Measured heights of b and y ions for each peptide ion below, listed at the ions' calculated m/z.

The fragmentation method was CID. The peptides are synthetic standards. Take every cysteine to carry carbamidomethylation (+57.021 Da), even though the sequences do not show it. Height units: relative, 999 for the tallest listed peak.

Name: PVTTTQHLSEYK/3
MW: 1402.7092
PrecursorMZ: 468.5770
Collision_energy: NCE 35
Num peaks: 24
147.113 30 y1
197.128 150 b2
298.176 40 b3
310.176 539 y2
383.198 130 b7 2+
388.701 120 y6 2+
439.219 30 y3
439.740 120 b8 2+
452.730 30 y7 2+
483.256 50 b9 2+
500.271 10 b5
503.254 100 y8 2+
526.251 160 y4
547.777 430 b10 2+
553.777 140 y9 2+
604.301 999 y10 2+
628.330 40 b6
629.309 60 b11 2+
639.335 150 y5
653.836 310 y11 2+
765.389 30 b7
776.394 70 y6
904.452 10 y7
1005.500 20 y8

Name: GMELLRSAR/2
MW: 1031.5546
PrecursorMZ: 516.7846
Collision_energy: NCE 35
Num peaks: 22
175.119 280 y1
189.069 230 b2
245.148 20 y4 2+
246.156 70 y2
301.690 60 y5 2+
318.112 270 b3
333.188 340 y3
350.694 20 b6 2+
358.232 999 y6 2+
394.210 20 b7 2+
422.754 120 y7 2+
429.729 100 b8 2+
431.196 140 b4
488.274 150 y8 2+
489.289 140 y4
544.280 60 b5
602.373 70 y5
700.381 230 b6
715.457 40 y6
787.413 90 b7
844.500 30 y7
858.450 569 b8

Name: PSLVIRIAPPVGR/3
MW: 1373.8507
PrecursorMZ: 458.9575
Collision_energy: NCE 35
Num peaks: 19
185.092 80 b2
214.634 10 y4 2+
263.161 90 y5 2+
298.176 30 b3
333.719 80 b6 2+
390.261 40 b7 2+
397.245 20 b4
425.779 210 b8 2+
428.262 80 y4
433.272 60 y8 2+
474.305 30 b9 2+
489.814 190 y9 2+
525.314 290 y5
539.348 220 y10 2+
596.352 999 y6
639.406 500 y12 2+
666.430 30 b6
709.436 20 y7
850.551 50 b8

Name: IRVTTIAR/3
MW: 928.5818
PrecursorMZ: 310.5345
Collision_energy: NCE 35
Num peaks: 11
180.124 348 y3 2+
230.648 174 y4 2+
235.658 261 b4 2+
246.156 999 y2
286.182 348 b5 2+
342.724 434 b6 2+
359.240 869 y3
408.756 87 y7 2+
460.288 261 y4
470.309 174 b4
571.356 348 b5

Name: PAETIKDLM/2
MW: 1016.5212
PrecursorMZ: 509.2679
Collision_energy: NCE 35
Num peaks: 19
150.058 101 y1
169.097 314 b2
263.142 135 y2
298.140 404 b3
320.687 22 b6 2+
360.702 56 y6 2+
378.169 281 y3
399.187 202 b4
425.223 11 y7 2+
434.742 999 b8 2+
460.742 22 y8 2+
512.271 56 b5
619.348 270 y5
640.366 112 b6
720.396 528 y6
755.393 225 b7
849.439 808 y7
868.477 629 b8
920.476 292 y8

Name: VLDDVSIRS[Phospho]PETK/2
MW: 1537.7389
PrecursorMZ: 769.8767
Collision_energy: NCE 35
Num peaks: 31
248.160 340 y2
328.187 110 b3
377.203 50 y3
399.181 40 y6 2+
443.214 310 b4
449.753 40 b8 2+
455.723 170 y7 2+
474.256 999 y4
499.239 280 y8 2+
533.252 50 b9 2+
542.282 220 b5
548.774 420 y9 2+
606.287 549 y10 2+
629.314 120 b6
641.254 300 y5
646.300 50 b11 2+
663.800 310 y11 2+
696.824 140 b12 2+
720.343 470 y12 2+
742.398 480 b7
797.355 210 y6
898.499 340 b8
910.439 110 y7
997.471 380 y8
1065.498 320 b9
1096.540 140 y9
1162.550 20 b10
1211.567 90 y10
1291.593 330 b11
1326.594 40 y11
1392.641 50 b12

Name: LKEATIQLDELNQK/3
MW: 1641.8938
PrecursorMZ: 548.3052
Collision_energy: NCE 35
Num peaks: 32
242.186 170 b2
251.653 10 y4 2+
275.171 40 y2
316.174 20 y5 2+
328.703 50 b6 2+
371.229 40 b3
373.688 130 y6 2+
389.214 589 y3
392.732 390 b7 2+
430.230 480 y7 2+
442.266 120 b4
449.274 250 b8 2+
494.259 470 y8 2+
502.298 400 y4
506.787 619 b9 2+
571.309 190 b10 2+
601.325 140 y10 2+
627.851 130 b11 2+
631.341 390 y5
636.843 40 y11 2+
656.398 519 b6
684.872 70 b12 2+
701.365 100 y12 2+
746.368 999 y6
748.901 110 b13 2+
765.412 70 y13 2+
784.456 360 b7
859.452 729 y7
897.540 90 b8
987.511 80 y8
1012.567 20 b9
1141.610 20 b10

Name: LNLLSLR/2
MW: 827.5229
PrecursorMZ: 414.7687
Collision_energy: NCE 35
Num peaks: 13
175.119 100 y1
228.134 769 b2
288.203 90 y2
301.205 40 y5 2+
341.218 529 b3
358.227 40 y6 2+
375.235 799 y3
454.302 170 b4
488.319 779 y4
541.334 30 b5
601.403 999 y5
654.419 20 b6
715.446 110 y6

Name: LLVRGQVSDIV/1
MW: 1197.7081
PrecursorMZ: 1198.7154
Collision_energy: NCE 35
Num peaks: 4
482.345 30 b4
853.525 10 b8
968.552 999 b9
1081.636 40 b10